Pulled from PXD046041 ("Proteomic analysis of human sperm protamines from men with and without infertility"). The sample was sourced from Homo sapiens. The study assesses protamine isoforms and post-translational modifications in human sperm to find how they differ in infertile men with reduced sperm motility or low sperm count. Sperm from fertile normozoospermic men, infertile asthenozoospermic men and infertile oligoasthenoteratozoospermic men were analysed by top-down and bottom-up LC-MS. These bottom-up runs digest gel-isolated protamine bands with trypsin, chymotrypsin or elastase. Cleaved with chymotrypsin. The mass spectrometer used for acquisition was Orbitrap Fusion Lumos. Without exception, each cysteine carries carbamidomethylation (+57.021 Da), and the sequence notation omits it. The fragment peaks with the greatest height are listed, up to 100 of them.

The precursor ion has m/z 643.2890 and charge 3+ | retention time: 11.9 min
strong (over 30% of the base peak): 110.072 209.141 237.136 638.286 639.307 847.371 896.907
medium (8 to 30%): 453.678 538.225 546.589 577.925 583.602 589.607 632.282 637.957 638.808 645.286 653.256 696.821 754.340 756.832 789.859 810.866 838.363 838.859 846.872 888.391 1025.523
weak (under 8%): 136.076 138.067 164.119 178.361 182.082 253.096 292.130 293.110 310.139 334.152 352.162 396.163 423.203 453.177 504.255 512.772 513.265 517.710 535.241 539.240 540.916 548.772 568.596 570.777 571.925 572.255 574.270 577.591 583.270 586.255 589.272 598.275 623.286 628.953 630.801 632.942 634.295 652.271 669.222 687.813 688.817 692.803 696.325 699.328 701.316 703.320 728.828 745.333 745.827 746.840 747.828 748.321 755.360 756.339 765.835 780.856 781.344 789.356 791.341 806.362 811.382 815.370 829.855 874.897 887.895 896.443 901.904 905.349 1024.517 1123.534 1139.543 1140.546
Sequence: HVDANDHDQSRKSQQY
How sure: 90%
Modifications: none
Molecular formula: C78H118N28O30
Calculated mass: 1926.8569 Da
Share of listed intensity explained: 34%
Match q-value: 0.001
Source protein: Semenogelin-1 (SEMG1, P04279)
Taxon: Homo sapiens
Stretches of unproven order: H1-V2, S10-R11, K12-S13
Assignments: 110.07 = Imm-H, 136.08 = Imm-Y, 182.08 = y1, 209.14 = a2, 237.14 = b2, 292.13 = y2-H2O, 293.11 = y2-NH3, 310.14 = y2, 334.15 = b3-H2O, 352.16 = b3, 423.20 = b4, 504.26 = y8-NH3^2, 512.77 = y8^2, 638.29 = b11^2, 638.81 = y10^2, 652.27 = b6, 687.81 = y11-NH3^2, 696.33 = y11^2, 745.83 = b13^2, 896.44 = y7, 1024.52 = y8, 1139.54 = y9